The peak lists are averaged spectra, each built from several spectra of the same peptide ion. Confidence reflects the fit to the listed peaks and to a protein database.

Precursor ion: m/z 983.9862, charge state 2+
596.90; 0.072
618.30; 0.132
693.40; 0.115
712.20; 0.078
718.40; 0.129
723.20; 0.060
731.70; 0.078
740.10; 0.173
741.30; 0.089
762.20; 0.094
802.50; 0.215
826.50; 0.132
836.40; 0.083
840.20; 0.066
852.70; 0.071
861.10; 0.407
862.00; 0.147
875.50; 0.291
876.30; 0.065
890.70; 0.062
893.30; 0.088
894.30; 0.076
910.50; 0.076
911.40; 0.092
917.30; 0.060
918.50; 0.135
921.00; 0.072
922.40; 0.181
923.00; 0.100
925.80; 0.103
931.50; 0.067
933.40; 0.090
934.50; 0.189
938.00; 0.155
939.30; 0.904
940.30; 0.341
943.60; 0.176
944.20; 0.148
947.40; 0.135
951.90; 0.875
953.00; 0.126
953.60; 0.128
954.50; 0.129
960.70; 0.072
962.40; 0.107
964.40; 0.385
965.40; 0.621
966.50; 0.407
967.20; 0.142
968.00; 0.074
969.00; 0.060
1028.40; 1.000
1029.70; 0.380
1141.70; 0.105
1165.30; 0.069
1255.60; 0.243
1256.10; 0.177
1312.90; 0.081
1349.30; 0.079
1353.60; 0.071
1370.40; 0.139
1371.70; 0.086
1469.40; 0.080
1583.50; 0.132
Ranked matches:
- VM(ox)HNVDNIPEALNESLR - 99%
PTMs: oxidation on M2 | Elemental formula: C82H135N25O29S | Theoretical neutral mass: 1965.9578 Da | Explained intensity: 39% | Residues the ladder does not order: A11-L12, N13-R17
Fragment annotation: y9 (1028.40); b8 (939.30); y15²⁺ (861.10); b8 isotope (940.30); y11 (1255.60); y7 (802.50); y16²⁺ (934.50); b8-NH3 (922.40); y12 (1370.40); y14 (1583.50); y5 (618.30); y10 (1141.70); y13 (1469.40); b12 (1349.30); b6 (712.20); y12-NH3 (1353.60); b10 (1165.30); y8 (931.50)

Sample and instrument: The analysed material came from Schizosaccharomyces pombe. Fragmentation method: CID. The fragment scans are low resolution (about ±0.5 m/z).